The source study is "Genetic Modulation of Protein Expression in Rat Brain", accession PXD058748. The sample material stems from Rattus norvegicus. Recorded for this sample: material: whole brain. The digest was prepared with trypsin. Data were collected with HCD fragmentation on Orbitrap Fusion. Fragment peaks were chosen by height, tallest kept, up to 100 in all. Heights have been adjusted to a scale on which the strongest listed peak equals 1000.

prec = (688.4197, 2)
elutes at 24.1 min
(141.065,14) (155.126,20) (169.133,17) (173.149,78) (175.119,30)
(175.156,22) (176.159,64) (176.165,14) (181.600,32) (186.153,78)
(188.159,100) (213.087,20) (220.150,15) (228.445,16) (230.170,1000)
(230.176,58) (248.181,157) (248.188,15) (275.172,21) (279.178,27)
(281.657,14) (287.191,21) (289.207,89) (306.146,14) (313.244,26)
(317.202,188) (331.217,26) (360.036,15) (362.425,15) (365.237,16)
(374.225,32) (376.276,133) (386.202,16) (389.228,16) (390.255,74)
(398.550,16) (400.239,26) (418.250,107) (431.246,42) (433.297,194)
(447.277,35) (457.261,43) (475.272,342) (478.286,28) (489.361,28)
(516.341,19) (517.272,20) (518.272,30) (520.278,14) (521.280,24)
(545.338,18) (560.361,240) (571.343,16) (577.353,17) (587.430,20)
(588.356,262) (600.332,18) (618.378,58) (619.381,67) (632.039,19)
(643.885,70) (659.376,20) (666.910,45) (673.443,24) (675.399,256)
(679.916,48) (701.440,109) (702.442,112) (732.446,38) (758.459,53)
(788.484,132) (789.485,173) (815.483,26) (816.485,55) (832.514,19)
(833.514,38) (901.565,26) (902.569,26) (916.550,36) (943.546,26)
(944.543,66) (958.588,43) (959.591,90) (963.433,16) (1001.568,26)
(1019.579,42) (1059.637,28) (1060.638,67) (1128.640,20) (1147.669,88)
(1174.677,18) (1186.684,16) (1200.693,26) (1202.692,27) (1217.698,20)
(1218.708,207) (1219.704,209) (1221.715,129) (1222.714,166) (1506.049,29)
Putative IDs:
#1 [TMT6plex]-STGILGGQGK[TMT6plex] (prob. 99%)
Mods: a TMT 6/10/11-plex tag on the N-terminus and a TMT 6/10/11-plex tag on K10
Elemental formula: C54[13C]8H108N14[15N]2O18
Calculated mass: 1374.8237 Da
Precursor error: +0.9 ppm
Matched intensity: 52%
Cleavages seen: 9 of 9
Source protein: 1-phosphatidylinositol 3-phosphate 5-kinase (Pikfyve, A0A8I5YBG1)
Protein positions: 2084-2093
Species: Rattus norvegicus
Precursor neutral mass: 1374.825 Da
Labelled peaks:
cleaved tag 230.170
b3 475.272
b4 588.356
y5 675.399
a4 560.361
y2 433.297
b1 317.202
y1 376.276
y6 788.484
b5 701.440
b2 418.250
a1 289.207
a2 390.255
y4 618.378
b6 758.459
b3-H2O 457.261
y8 958.588
a3 447.277
y9 1059.637
y7 13C 902.569
b7 815.483
y7 901.565
b2-H2O 400.239
b8 943.546
a5 673.443